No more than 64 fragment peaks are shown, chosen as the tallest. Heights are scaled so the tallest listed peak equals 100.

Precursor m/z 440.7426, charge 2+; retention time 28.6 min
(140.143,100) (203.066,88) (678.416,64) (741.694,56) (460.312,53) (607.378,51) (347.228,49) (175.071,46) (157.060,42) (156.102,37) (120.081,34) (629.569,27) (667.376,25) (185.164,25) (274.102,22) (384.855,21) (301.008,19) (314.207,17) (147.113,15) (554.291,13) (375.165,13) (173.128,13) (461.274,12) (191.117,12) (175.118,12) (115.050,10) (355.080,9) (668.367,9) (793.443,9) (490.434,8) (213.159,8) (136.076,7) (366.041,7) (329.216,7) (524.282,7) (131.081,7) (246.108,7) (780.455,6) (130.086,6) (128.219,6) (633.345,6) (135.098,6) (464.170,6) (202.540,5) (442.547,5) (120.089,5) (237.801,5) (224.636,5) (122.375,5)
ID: SDAFLK[Lactyl]K 75% / other 25%
Peaks accounted for:
(140.143,100)[?] (203.066,88)[b2+] (678.416,64)[y5+] (741.694,56)[?] (460.312,53)[y3+] (607.378,51)[y4+] (347.228,49)[y2+] (175.071,46)[a2+] (157.060,42)[?] (156.102,37)[?] (120.081,34)[imm. F] (629.569,27)[?] (667.376,25)[?] (185.164,25)[?] (274.102,22)[b3+] (384.855,21)[?] (301.008,19)[?] (314.207,17)[int(LK[Lactyl])] (147.113,15)[y1+] (554.291,13)[?] (375.165,13)[?] (173.128,13)[?] (461.274,12)[int(FLK[Lactyl])] (191.117,12)[?] (175.118,12)[?] (115.050,10)[?] (355.080,9)[?] (668.367,9)[?] (793.443,9)[y6+] (490.434,8)[?] (213.159,8)[?] (136.076,7)[?] (366.041,7)[?] (329.216,7)[y2-H2O+] (524.282,7)[?] (131.081,7)[?] (246.108,7)[a3+] (780.455,6)[?] (130.086,6)[y1-NH3+] (128.219,6)[?] (633.345,6)[?] (135.098,6)[?] (464.170,6)[?] (202.540,5)[?] (442.547,5)[?] (120.089,5)[?] (237.801,5)[?] (224.636,5)[?] (122.375,5)[?]

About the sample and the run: Organism(s): Frankliniella sp. BIOUG14947-G11. Experimental condition: material: whole insect; extract: anti-lactyllysine immunoaffinity enrichment. Proteins were proteolysed with trypsin. Acquisition: HCD on Q Exactive HF.